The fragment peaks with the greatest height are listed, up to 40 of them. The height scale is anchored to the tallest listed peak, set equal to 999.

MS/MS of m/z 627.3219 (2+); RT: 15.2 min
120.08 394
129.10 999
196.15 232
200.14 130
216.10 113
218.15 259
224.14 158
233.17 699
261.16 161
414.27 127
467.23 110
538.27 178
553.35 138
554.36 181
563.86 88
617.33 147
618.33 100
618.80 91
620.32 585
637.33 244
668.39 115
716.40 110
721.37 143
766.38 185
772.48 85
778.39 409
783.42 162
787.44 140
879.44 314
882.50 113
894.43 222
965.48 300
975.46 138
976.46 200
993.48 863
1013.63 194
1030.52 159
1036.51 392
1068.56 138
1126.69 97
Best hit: FINTGTPYQGR, near certain, 99%
PTMs: none; Calculated mass: 1252.6200 Da; Precursor mass error: +7.3 ppm; Share of listed intensity explained: 44%; Backbone bonds with an ion: 6 of 10; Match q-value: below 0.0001; Protein match: DUF2786 domain-containing protein (DEACI_2624, A0A8S0W3U3); Position in protein: 187-197; Protein's organism: Acididesulfobacillus acetoxydans; Precursor neutral mass: 1252.629 Da
Ion assignments: 120.08 (imm(F)), 216.10 (int. NT), 233.17 (a2+), 261.16 (b2+), 620.32 (y5+), 721.37 (y6+), 778.39 (y7+), 879.44 (y8+), 894.43 (b8+), 975.46 (y9-H2O+), 976.46 (y9-NH3+), 993.48 (y9+)

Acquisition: In terms of species, the sample is from Acididesulfobacillus acetoxydans. Conditions of this sample: strain: DSM 29876; material: cells; medium: anoxic basal medium with glycerol and yeast extract; time: mid-exponential phase; treatment: nitrate as electron acceptor (20 mM nitrate). The protease here was trypsin. The instrument was Orbitrap Exploris 480, and the fragmentation method was HCD.